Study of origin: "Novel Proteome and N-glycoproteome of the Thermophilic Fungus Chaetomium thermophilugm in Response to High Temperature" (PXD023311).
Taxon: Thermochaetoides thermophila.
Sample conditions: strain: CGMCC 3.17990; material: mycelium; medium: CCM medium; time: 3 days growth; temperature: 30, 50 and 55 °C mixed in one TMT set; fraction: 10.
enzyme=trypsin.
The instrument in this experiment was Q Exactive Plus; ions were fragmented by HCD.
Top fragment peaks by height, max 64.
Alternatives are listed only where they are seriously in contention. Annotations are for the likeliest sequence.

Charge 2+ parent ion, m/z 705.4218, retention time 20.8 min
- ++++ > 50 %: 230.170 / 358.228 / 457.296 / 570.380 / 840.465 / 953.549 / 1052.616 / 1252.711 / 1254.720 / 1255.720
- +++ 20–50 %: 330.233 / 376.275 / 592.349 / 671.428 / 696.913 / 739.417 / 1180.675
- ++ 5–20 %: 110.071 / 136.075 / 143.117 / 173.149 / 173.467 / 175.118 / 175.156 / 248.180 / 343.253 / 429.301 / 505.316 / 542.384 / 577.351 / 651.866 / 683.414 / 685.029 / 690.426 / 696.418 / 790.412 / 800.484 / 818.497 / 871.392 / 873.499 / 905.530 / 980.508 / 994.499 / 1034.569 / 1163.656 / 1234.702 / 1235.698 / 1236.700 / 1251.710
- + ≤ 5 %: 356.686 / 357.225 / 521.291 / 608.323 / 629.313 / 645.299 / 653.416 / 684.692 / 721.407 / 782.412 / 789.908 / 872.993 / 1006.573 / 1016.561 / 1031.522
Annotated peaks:
ion	m/z
y1 +K[TMT6plex]	376.275
y2 +E	505.316
y3 +S	592.349
y4 +F	739.417
y5 +T	840.465
y6 +I	953.549
y7 +V	1052.616
b1 +[TMT6plex]-Q	358.228
b2 +V	457.296
b3 +I	570.380
b4 +T	671.428
b5 +F	818.497
b6 +S	905.530
b7 +E	1034.569
y4-H2O	721.407
b4-H2O	653.416
b5-H2O	800.484
b7-H2O	1016.561
a1	330.233
a2	429.301
a3	542.384
a7	1006.573
parent-H2O++	696.418
parent-NH3++	696.913
cleaved tag	230.170
Peptide: [TMT6plex]-QVITFSEK[TMT6plex]
Assignment confidence: 0.99
Other candidates: none
Modifications: a TMT 6/10/11-plex tag on the N-terminus and a TMT 6/10/11-plex tag on K8; Theoretical neutral mass: 1408.8332 Da; Explained intensity: 62%; Bond coverage: 7 of 7; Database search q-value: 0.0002; Neutral mass: 1408.829 Da